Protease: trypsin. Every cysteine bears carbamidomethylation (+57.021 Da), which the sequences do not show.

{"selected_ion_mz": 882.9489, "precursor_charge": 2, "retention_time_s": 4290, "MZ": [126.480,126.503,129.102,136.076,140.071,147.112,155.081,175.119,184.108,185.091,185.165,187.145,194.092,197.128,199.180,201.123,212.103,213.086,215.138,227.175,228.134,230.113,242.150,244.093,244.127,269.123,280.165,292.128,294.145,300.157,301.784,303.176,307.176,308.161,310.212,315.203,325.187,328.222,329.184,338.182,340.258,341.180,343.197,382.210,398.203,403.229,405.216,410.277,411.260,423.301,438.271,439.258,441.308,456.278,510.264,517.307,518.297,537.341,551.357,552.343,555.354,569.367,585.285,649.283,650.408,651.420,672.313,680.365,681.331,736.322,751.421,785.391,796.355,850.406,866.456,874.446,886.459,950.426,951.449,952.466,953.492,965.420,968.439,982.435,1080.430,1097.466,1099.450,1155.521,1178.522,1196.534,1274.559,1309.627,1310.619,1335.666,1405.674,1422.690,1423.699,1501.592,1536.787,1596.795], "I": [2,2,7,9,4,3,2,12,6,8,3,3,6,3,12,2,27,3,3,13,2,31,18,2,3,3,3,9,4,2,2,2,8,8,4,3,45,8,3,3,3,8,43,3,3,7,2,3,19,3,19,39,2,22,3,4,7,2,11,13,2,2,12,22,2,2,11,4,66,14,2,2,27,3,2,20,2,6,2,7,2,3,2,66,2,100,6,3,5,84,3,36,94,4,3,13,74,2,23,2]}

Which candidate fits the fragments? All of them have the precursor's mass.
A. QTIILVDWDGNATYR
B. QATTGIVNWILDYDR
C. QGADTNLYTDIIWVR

A

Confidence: almost certain, 99%
Fragment annotation:
m/z 136.076: imm Y
m/z 175.119: y1
m/z 187.145: int TI-CO
m/z 197.128: int TI-H2O
m/z 199.180: int II-CO
m/z 212.103: b2-H2O
m/z 213.086: b2-NH3
m/z 215.138: int TI
m/z 227.175: int II
m/z 230.113: b2
m/z 310.212: int TII-H2O
m/z 315.203: a3
m/z 325.187: b3-H2O
m/z 328.222: int TII
m/z 338.182: y2
m/z 340.258: int IIL
m/z 343.197: b3
m/z 438.271: b4-H2O
m/z 439.258: b4-NH3
m/z 441.308: int TIIL
m/z 456.278: b4
m/z 510.264: y4
m/z 551.357: b5-H2O
m/z 552.343: b5-NH3
m/z 569.367: b5
m/z 681.331: y6
m/z 796.355: y7
m/z 874.446: parent-NH3++
m/z 965.420: y8-NH3
m/z 982.435: y8
m/z 1080.430: y9-NH3
m/z 1097.466: y9
m/z 1178.522: y10-H2O
m/z 1196.534: y10
m/z 1309.627: y11
m/z 1405.674: y12-NH3
m/z 1422.690: y12